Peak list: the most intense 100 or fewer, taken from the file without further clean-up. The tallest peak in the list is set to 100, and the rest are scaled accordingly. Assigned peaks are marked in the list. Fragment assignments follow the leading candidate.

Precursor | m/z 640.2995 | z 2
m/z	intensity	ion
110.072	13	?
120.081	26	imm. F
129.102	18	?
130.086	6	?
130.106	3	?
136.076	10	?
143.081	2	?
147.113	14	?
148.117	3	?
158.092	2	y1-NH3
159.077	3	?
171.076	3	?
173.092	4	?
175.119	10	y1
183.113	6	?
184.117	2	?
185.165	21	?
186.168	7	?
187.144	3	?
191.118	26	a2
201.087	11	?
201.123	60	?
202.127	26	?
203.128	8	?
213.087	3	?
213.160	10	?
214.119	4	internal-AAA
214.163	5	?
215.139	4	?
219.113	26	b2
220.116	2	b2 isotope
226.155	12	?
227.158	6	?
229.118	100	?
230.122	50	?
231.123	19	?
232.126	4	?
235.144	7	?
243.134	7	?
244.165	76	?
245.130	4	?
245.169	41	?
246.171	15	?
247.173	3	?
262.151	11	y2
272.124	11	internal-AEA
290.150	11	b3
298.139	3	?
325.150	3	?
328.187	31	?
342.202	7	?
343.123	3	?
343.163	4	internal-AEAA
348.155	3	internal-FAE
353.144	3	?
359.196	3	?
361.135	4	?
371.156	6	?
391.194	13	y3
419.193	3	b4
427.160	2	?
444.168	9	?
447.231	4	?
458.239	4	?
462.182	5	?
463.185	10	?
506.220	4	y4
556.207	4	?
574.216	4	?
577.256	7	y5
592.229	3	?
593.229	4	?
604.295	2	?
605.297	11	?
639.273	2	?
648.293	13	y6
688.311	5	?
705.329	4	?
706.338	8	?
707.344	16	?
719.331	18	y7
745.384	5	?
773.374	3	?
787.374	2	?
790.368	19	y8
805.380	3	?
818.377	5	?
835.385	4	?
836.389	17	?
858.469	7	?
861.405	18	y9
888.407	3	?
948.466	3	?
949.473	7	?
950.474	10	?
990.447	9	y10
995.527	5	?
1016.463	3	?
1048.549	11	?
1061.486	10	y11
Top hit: AFAEAAAAADESR, 99%
Modified residues: none; Bond coverage: 11 of 12; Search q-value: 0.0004; Neutral mass: 1278.584 Da

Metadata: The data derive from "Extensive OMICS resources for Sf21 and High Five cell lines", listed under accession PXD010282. The study's record names Spodoptera frugiperda and Trichoplusia ni. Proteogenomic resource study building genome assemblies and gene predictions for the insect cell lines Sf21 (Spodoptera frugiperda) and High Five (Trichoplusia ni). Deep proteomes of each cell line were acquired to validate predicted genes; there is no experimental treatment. Experimental condition: strain: Sf21; material: cells; extract: tryptic peptides, high pH reversed-phase prefractionated; method: MaxQuant Andromeda peak list, HCD FTMS. The proteins had been digested by trypsin. Processing: isotope clusters collapsed and converted to charge 1; other peaks left as measured.